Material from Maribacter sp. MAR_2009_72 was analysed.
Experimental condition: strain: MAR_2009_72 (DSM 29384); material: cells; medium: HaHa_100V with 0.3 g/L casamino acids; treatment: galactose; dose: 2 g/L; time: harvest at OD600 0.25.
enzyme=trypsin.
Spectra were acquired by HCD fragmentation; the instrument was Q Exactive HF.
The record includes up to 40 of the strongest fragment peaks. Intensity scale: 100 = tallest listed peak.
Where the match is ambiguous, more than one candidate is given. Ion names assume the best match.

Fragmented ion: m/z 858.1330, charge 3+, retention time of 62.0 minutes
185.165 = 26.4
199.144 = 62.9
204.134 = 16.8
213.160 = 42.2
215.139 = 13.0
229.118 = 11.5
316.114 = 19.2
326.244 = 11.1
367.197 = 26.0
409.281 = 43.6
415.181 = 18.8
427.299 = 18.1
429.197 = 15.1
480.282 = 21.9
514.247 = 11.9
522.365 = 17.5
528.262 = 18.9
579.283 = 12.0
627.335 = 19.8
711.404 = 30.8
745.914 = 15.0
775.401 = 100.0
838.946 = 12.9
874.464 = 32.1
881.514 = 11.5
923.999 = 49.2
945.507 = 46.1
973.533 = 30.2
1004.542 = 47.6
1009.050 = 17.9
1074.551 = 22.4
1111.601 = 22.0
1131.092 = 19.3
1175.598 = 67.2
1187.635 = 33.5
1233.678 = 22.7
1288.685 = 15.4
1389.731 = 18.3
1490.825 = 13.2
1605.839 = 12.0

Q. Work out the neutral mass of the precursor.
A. Take the m/z, subtract 1.00728, multiply what remains by 3, and you get 2571.377 Da.

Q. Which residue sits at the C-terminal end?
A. K = lysine.

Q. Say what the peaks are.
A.
- y2, 204.134
- y3, 367.197
- y4, 480.282
- y9, 1004.542
- y11, 1233.678
- y14, 1490.825
- y14^2, 745.914
- y15, 1605.839
- y16^2, 838.946
- y17^2, 874.464
- y18^2, 923.999
- y19^2, 973.533
- y20^2, 1009.050
- y22^2, 1131.092
- y23^2, 1187.635
- b2, 199.144
- b6, 627.335
- internal LD, 229.118
- internal DEA, 316.114
- internal DEAV, 415.181
- internal LDEA, 429.197

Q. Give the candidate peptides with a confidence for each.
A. VVLDEAVVAADGTVTKPENAILYGK
Posterior probability: 99%
Likely co-fragmented peptide: VIITITEGIPVADM[Oxidation]VK, 2+, precursor 857.99. Ions: b2 213.160, b3 326.244, y5 579.283, y7 775.401, y9 945.507, y10 1074.551, y11 1175.598, y12 1288.685, y13 1389.731